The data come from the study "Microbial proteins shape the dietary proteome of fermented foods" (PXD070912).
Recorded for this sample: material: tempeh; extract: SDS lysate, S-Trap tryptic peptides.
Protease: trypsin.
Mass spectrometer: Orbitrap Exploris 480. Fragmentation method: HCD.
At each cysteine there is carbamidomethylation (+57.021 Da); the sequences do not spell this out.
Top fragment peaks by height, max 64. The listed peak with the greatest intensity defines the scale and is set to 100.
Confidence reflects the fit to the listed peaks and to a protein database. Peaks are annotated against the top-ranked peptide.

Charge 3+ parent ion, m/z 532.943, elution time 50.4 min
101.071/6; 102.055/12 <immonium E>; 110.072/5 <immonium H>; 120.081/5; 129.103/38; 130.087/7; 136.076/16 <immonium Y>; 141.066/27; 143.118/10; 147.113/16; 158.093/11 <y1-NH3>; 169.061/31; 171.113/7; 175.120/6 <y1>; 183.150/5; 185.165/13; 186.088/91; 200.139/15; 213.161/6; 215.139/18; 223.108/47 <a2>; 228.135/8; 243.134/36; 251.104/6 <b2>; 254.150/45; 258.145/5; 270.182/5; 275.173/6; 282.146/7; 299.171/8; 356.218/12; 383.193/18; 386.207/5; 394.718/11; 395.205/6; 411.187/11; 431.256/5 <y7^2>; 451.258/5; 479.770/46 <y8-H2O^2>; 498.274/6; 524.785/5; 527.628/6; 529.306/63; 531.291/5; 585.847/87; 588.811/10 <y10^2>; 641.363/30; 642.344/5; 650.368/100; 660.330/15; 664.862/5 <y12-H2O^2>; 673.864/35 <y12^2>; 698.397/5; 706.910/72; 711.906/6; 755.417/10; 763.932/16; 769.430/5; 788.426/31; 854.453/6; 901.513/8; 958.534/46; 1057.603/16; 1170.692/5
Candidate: SYGLEADHTVHLVR
Match probability: 60%
Also possible: something unlisted (40%)
Observed mass: 1595.807 Da